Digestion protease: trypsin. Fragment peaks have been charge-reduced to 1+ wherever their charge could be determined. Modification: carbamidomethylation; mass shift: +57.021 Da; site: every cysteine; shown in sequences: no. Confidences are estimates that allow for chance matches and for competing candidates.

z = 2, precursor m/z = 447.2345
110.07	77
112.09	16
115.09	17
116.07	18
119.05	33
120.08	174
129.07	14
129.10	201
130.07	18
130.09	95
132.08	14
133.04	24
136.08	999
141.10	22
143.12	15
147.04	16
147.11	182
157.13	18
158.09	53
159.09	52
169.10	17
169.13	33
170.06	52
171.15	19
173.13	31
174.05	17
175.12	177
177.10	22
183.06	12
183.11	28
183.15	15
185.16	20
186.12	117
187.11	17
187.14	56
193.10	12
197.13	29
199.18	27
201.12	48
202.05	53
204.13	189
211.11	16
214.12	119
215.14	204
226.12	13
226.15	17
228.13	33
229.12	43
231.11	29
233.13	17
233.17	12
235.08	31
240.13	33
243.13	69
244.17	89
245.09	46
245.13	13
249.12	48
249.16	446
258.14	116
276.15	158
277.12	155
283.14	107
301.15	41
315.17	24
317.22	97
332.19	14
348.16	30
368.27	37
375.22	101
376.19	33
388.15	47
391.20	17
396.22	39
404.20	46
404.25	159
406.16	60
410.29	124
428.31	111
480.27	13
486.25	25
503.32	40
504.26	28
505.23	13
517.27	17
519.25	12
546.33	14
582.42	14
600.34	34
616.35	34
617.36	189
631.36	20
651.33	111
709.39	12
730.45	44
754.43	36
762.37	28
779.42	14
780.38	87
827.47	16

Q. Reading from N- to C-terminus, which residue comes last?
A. That is lysine (K).

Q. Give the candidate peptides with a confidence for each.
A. IEFEVEK
Certainty: 99%
Runners-up: none close

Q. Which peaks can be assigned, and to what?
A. a2 215.14, y1-H2O 129.10, y1 147.11, immonium F 120.08, y2 276.15, y2-H2O 258.14, y5 651.33, y3 375.22, y1-NH3 130.09, y6 780.38, b2 243.13, EFE internal 406.16, EFE-H2O internal 388.15, FEV internal 376.19, y4 504.26, y6-H2O 762.37, y4-H2O 486.25, EFEV internal 505.23

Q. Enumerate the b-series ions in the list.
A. b2.

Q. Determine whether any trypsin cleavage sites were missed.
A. Count: 0.

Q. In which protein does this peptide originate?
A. Zinc finger protein 271 isoform X1 (LOC118275203, A0A9R0EXD1, Spodoptera frugiperda), residues 147 to 153; it is shared, with other genes numbering 1.

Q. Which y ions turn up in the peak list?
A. y1, y2, y3, y4, y5 and y6.